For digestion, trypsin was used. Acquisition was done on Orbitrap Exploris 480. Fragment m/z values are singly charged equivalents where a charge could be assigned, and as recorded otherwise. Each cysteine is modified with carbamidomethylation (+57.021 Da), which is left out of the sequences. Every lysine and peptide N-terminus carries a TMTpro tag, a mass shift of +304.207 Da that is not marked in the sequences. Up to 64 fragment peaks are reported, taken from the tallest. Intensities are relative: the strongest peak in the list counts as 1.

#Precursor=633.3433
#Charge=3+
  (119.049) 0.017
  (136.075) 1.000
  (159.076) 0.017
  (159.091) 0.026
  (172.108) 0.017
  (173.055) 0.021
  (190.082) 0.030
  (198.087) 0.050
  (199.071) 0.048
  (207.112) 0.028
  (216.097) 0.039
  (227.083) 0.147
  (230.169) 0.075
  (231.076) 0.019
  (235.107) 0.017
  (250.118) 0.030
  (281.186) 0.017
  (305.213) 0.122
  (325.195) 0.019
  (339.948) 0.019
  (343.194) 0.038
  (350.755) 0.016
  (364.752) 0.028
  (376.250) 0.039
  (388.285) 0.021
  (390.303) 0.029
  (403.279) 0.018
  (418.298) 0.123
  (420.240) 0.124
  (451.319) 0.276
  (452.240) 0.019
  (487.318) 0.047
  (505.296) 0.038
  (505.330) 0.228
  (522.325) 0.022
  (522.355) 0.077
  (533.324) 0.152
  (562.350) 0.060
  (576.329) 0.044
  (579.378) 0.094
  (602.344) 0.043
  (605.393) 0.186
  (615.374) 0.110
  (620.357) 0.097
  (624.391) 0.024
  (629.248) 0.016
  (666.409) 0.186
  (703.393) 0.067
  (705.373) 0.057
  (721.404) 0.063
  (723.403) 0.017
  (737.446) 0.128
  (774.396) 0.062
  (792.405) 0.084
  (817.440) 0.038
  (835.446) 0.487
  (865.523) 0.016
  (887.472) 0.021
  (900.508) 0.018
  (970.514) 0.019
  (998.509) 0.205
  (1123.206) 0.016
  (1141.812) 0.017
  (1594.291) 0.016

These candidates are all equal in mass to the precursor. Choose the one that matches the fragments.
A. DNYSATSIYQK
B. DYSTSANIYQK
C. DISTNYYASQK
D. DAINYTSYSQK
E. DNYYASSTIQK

C
Matched b and y ions per candidate: 3 for A, 3 for B, 11 for C, 4 for D and 3 for E.

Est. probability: 99%
Identified fragments:
* 136.075 = imm Y
* 835.446 = b5
* 451.319 = y1
* 505.330 = a2
* 998.509 = b6
* 666.409 = y3
* 533.324 = b2
* 737.446 = y4
* 420.240 = b1
* 305.213 = tag ion
* 620.357 = b3
* 579.378 = y2
* 703.393 = b4-H2O
* 721.404 = b4
* 562.350 = y2-NH3
* 198.087 = TN-H2O internal
* 602.344 = b3-H2O
* 216.097 = TN internal
* 817.440 = b5-H2O
* 207.112 = YA-CO internal
* 970.514 = a6
* 325.195 = y3-NH3 2+
* 900.508 = y5
* 235.107 = YA internal
* 159.076 = AS internal